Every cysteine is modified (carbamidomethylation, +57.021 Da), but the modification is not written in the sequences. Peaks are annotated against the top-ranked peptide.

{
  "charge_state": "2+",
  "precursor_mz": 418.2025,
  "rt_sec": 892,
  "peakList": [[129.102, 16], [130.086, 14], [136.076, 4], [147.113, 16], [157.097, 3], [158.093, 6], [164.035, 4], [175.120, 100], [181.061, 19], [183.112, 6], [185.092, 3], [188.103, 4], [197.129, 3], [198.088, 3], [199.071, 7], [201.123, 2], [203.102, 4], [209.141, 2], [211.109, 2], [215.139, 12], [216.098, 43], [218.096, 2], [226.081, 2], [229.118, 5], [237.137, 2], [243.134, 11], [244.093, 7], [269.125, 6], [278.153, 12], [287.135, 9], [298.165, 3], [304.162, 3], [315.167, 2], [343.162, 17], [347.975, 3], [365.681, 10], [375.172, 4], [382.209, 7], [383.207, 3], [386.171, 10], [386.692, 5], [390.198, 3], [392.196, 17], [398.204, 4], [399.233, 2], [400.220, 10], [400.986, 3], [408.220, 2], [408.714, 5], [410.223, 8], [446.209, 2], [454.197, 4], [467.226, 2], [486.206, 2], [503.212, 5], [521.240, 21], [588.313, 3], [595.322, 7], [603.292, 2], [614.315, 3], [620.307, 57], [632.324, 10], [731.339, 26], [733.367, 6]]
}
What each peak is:
* 147.113 = y1 +K
* 278.153 = y2 +M
* 392.196 = y3 +N
* 521.240 = y4 +E
* 620.307 = y5 +V
* 216.098 = b2 +SQ
* 315.167 = b3 +V
* 129.102 = y1-18
* 130.086 = y1-17
* 375.172 = y3-17
* 731.339 = y6-17
* 365.681 = y6-18^2
* 198.088 = b2-18
* 199.071 = b2-17
* 188.103 = a2
* 343.162 = int. VEN
Best candidate: SQVENMK - 0.99
PTMs: none
Elemental formula: C33H58N10O13S
Monoisotopic mass: 834.3906 Da
Precursor error: -0.1 ppm
Bond coverage: 5 of 6
Protein match: Apolipoprotein Ea (apoea, A0A8C4E134)
Protein positions: 209-215
Measured neutral mass: 834.390 Da
Order taken from the database: S1-Q2

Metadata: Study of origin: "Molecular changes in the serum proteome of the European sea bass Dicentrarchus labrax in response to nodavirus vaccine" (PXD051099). Sample origin: Dicentrarchus labrax. Sample details: material: blood serum. The digestion used trypsin. The spectra were recorded on Orbitrap Exploris 480.